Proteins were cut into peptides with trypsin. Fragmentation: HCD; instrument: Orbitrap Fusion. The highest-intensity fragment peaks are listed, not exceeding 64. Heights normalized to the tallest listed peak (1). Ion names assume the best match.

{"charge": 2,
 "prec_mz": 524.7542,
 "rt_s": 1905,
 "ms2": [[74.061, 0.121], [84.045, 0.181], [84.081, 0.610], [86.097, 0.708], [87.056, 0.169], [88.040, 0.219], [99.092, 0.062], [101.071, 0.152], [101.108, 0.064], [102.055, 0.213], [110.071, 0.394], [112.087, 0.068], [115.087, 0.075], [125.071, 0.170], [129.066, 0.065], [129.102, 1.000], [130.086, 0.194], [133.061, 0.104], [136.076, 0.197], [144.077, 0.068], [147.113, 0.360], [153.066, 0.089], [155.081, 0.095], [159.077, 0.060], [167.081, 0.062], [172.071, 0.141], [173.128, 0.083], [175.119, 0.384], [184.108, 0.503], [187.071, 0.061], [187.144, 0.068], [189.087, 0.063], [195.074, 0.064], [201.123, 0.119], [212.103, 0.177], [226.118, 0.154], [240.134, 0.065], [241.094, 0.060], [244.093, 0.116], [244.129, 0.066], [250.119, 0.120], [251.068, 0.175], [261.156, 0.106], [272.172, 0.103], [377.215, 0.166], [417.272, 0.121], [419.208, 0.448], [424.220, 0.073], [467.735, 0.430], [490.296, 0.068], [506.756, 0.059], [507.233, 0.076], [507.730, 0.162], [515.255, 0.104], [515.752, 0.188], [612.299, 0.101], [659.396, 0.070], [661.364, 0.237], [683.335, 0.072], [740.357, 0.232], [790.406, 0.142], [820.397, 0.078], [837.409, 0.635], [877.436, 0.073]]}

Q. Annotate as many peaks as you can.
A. 74.061 T immonium, 84.045 E-H2O immonium, 86.097 L/I immonium, 87.056 a1, 102.055 E immonium, 112.087 R-NH3 immonium, 144.077 a2, 172.071 b2, 175.119 y1, 241.094 b3-H2O, 377.215 y3, 467.735 y9^2, 490.296 y4, 515.752 precursor-H2O^2, 661.364 y6, 790.406 y7, 877.436 y8

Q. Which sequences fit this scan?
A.
1. NGSEGNITTR (98%)
Looks chimeric with: NPPGASTYNK (2+), giving 147.113 y1, 212.103 b2, 261.156 y2, 424.220 y3, 612.299 y5, 683.335 y6, 740.357 y7, 837.409 y8